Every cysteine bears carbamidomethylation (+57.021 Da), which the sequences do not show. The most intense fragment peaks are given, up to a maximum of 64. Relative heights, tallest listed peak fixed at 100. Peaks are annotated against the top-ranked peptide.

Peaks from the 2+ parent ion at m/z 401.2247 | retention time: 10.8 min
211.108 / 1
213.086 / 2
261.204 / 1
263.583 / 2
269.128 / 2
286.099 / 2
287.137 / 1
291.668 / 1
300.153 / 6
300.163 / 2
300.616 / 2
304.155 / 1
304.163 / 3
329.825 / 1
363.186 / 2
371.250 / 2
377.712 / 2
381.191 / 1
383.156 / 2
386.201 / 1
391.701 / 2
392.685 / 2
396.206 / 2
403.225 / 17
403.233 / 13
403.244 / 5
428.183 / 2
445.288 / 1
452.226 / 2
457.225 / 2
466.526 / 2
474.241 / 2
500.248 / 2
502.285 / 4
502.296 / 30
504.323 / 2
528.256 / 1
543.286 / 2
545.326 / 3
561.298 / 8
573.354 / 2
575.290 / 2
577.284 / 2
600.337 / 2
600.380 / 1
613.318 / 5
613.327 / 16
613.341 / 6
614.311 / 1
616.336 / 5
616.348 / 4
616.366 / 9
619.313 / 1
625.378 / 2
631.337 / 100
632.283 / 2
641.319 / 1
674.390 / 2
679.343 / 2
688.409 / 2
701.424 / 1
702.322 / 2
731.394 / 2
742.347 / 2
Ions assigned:
- y2-NH3, 287.14
- b3, 300.15
- y2, 304.16
- y3-NH3, 386.20
- y3, 403.23
- int. EVVE, 457.23
- y4, 502.30
- y5-H2O, 613.33
- y5-NH3, 614.31
- y5, 631.34
Interpretation: GIEVVER
Confidence: 95%
Runners-up: none close
Mods: none
Share of listed intensity explained: 55%
Bonds covered: 4 of 6
Source protein: Branched-chain-amino-acid aminotransferase (ilvE, A0A290MFV1)
Position in protein: 232-238

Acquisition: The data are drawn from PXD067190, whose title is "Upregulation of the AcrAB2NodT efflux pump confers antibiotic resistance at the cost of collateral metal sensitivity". Sample from Caulobacter vibrioides. Conditions of this sample: material: whole cells (total protein fraction). The peptides result from digestion with trypsin. Acquisition instrument: timsTOF Pro.